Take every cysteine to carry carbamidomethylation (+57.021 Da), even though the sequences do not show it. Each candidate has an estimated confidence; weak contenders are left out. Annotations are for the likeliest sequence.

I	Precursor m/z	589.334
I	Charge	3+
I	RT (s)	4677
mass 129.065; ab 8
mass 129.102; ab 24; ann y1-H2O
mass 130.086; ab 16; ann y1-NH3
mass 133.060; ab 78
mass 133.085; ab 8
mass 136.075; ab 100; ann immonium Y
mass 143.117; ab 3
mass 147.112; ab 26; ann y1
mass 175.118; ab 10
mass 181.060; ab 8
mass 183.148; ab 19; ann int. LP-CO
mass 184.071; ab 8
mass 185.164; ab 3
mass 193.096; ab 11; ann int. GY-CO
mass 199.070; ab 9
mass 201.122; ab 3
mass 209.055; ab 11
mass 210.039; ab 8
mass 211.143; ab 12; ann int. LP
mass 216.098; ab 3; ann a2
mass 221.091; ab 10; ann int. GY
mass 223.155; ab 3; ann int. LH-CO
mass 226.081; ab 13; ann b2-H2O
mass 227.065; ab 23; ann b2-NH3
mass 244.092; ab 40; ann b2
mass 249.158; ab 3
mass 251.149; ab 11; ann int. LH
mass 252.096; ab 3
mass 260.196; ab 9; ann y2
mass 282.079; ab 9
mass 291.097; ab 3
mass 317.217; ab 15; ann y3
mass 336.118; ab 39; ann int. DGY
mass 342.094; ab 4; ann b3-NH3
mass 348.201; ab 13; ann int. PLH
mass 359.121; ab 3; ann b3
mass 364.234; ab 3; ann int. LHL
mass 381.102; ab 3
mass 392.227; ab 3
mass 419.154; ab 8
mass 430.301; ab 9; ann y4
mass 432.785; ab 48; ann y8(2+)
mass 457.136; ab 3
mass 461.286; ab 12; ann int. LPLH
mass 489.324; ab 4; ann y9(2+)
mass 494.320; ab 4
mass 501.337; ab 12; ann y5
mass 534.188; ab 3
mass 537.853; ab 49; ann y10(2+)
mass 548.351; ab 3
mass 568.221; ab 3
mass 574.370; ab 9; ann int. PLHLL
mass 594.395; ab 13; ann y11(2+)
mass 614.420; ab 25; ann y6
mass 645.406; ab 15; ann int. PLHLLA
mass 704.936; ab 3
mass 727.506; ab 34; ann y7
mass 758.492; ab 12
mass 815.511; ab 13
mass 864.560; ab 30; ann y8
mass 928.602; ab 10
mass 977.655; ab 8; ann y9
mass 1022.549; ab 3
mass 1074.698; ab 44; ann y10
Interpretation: DQDGYLPLHLLALGLK (0.99)
Modified residues: none
Monoisotopic mass: 1764.9774 Da
Intensity explained: 74%
Taxon: Phaeodactylum tricornutum
Stretches of unproven order: D1-Q2, G4-Y5

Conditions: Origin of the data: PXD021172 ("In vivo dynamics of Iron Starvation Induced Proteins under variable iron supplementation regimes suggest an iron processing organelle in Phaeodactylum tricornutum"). The sample under study is from Phaeodactylum tricornutum. The sample: material: cells. The proteins were cleaved with trypsin. Measurements were performed with Q Exactive Plus as the instrument.